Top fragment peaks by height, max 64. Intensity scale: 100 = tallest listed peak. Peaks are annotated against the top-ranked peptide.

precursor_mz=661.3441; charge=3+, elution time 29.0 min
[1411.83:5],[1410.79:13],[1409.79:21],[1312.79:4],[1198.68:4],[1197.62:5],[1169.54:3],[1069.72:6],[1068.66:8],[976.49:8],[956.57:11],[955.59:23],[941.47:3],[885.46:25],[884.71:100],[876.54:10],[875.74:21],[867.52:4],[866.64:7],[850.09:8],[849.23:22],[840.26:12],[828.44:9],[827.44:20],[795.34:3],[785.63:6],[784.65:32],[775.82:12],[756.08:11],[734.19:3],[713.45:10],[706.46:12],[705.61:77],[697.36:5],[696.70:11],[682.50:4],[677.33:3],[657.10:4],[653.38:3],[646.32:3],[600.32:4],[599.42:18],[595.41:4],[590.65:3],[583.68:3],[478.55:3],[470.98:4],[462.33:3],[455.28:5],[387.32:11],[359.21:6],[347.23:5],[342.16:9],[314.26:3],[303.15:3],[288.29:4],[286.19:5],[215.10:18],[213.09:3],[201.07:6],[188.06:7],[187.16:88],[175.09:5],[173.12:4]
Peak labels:
mz,ion
175.09,y1
187.16,a2
215.10,b2
286.19,b3
288.29,y2
387.32,y3
599.42,y5
600.32,y5 13C
657.10,y11 2+
696.70,y12-H2O 2+
705.61,y12 2+
713.45,y6
756.08,y13 2+
784.65,y14 2+
827.44,y7
828.44,y7 13C
849.23,y15 2+
875.74,y16-H2O 2+
884.71,y16 2+
955.59,y8
956.57,y8 13C
1068.66,y9
1069.72,y9 13C
1197.62,y10
1198.68,y10 13C
1312.79,y11
1409.79,y12
1410.79,y12 13C
Candidate: TIAEGTPDEIKNNPDVIR - 99%
Modifications: none; Formula: C84H140N24O31; Calculated monoisotopic mass: 1981.0116 Da; Precursor mass error: -0.6 ppm; Explained intensity: 73%; Bond coverage: 15 of 17; Neutral mass: 1981.010 Da; Order not shown by the fragments: T1-I2, P14-D15

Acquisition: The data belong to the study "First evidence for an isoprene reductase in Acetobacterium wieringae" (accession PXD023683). Sample details: organism: enrichment culture (Acetobacterium wieringae and Comamonas sp.); material: cells; medium: H2/bicarbonate minimal medium; treatment: no isoprene; time: 10 days. Protease for the digest: trypsin. Fragmentation by HCD; spectra measured on Orbitrap Fusion Lumos. Low-resolution MS/MS; allow 0.5 m/z on fragment masses.